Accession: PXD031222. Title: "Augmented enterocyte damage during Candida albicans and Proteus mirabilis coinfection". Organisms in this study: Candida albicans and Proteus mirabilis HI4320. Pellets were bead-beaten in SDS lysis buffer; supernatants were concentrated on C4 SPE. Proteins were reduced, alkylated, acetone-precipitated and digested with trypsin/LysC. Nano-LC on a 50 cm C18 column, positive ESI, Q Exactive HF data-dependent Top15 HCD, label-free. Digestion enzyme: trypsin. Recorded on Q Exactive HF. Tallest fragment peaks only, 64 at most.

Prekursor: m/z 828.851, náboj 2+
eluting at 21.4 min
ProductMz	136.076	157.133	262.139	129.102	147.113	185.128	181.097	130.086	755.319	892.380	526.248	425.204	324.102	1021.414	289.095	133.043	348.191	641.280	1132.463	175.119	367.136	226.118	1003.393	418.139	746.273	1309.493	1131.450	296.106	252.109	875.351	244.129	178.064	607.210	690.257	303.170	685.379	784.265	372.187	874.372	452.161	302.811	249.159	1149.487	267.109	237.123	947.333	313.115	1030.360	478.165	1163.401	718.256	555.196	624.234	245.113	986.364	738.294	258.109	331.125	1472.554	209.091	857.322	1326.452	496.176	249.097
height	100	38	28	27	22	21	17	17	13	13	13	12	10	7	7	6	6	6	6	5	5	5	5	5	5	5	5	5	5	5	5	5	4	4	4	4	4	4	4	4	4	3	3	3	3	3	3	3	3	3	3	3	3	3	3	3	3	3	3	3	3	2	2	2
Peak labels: y1 +K 147.113, y2 +D 262.139, y3 +Y 425.204, y4 +T 526.248, y5 +D 641.280, y6 +N 755.319, y7 +H 892.380, y8 +E 1021.414, y9 +Q 1149.487, y10 +C[Carbamidomethyl] 1309.493, y11 +Y 1472.554, b2 +AL 185.128, b3 +Y 348.191, b9 1131.450, y1-H2O 129.102, y1-NH3 130.086, y2-H2O 244.129, y2-NH3 245.113, y6-NH3 738.294, y7-H2O 874.372, y7-NH3 875.351, y9-NH3 1132.463, a2 157.133, int(EH-H2O) 249.097, int(HN) 252.109, int(QE) 258.109, int(EH) 267.109, int(C[Carbamidomethyl]Q) 289.095, int(YC[Carbamidomethyl]-CO) 296.106, int(NDT-H2O) 313.115, int(YC[Carbamidomethyl]) 324.102, int(NDT) 331.125, int(HND) 367.136, int(C[Carbamidomethyl]QE) 418.139, int(YC[Carbamidomethyl]Q) 452.161, int(EHND) 496.176, int(C[Carbamidomethyl]QEH) 555.196, immonium C(cam) 133.043, immonium Y 136.076
Best match: ALYC[Carbamidomethyl]QEHNDTYDK [99%]
Molecular formula: C70H101N19O26S
Calculated monoisotopic mass: 1655.6886 Da
Explained intensity: 80%
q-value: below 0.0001
Species: Proteus mirabilis
Precursor neutral mass: 1655.687 Da